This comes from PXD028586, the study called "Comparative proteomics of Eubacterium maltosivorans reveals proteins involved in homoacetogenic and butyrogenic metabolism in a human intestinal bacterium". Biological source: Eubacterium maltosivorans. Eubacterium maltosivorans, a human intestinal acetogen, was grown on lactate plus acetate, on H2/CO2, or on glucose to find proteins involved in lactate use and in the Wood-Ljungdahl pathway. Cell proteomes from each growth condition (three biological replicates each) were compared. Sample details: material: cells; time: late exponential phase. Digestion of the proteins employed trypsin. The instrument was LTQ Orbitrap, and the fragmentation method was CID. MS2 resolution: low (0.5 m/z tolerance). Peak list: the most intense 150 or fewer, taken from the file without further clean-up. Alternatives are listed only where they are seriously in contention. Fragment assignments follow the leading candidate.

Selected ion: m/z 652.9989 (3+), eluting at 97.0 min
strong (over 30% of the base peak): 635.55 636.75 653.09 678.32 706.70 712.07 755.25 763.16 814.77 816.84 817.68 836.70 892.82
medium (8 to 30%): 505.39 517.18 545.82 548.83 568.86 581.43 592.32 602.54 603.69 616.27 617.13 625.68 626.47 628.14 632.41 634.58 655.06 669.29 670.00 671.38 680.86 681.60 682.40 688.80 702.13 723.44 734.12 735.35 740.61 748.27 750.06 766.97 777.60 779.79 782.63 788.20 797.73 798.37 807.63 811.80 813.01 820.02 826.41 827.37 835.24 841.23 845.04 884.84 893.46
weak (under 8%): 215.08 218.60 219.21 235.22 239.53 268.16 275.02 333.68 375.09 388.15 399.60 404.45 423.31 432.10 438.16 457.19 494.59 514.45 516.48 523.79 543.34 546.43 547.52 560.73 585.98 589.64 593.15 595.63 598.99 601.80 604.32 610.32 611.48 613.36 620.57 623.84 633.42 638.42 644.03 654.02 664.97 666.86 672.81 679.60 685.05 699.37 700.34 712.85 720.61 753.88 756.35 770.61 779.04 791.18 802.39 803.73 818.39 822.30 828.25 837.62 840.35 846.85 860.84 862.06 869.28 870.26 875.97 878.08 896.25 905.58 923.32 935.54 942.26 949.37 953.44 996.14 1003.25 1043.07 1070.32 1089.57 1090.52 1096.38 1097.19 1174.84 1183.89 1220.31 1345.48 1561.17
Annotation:
ion	m/z
y_4	432.10
y_6	602.54
y_12^2	681.60
y_13^2	763.16
y_14^2	836.70
y_15^2	892.82
b_11^2	678.32
b_12^2	706.70
b_14^2	820.02
b_3-18	268.16
b_11-18^2	669.29
y_6 M+1	603.69
Possible peptides:
- ATLFYDKDC[Propionamide]NLGLLDGK (0.99)
Bonds covered: 8 of 16 | Residues whose order the peaks leave open: A1-T2, D6-L11, D15-K17